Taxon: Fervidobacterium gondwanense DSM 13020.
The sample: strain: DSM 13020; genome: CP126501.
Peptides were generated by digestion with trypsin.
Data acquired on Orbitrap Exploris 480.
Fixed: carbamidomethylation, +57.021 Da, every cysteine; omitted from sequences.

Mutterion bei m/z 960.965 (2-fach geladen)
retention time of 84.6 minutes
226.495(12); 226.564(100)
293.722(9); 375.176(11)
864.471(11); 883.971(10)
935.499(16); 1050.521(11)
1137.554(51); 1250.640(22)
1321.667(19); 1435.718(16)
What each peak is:
935.499	y9
1050.521	y10
1137.554	y11
1250.640	y12
1321.667	y13
1435.718	y14
Proposed sequence: WGNQNAISDAFSAAELAR (prob. 90%)
PTMs: none
Intensity explained: 47%
Cleavages seen: 6 of 17
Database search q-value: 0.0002
Source protein: Formimidoyltetrahydrofolate cyclodeaminase (SAMN02745226_01727, A0A1M7T8Z0)
Neutral mass: 1919.915 Da
Residues the ladder does not order: W1-Q4, A10-R18